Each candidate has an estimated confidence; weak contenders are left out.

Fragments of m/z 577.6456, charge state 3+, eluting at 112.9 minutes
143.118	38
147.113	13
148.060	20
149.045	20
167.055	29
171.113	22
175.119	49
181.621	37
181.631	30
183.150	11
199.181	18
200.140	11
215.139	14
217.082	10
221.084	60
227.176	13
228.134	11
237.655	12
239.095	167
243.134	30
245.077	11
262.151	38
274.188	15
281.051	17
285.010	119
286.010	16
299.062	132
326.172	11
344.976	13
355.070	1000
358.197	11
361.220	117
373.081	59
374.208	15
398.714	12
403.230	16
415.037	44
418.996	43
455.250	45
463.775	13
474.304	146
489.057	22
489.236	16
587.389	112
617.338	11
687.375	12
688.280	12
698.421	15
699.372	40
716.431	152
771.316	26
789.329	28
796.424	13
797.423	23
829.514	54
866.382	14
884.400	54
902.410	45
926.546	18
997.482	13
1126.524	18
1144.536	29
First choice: GLGTDEDTLIEILVSR
How sure: very strong, 99%
Precursor mass error: +3.0 ppm; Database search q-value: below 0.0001; Observed mass: 1729.915 Da; Residues the ladder does not order: G1-L2, T4-D7
Peak labels: 143.118: a2, 171.113: b2, 175.119: y1, 200.140: a3, 228.134: b3, 237.655: y4(2+), 262.151: y2, 361.220: y3, 474.304: y4, 587.389: y5, 688.280: b7, 698.421: y6-H2O, 716.431: y6, 771.316: b8-H2O, 789.329: b8, 829.514: y7, 884.400: b9-H2O, 902.410: b9, 997.482: b10-H2O, 1126.524: b11-H2O, 1144.536: b11

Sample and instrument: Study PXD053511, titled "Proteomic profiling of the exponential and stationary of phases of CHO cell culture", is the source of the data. Derived from Cricetulus griseus. Proteins were cut into peptides with trypsin. Instrument used: Orbitrap Eclipse. Fragmentation used: HCD.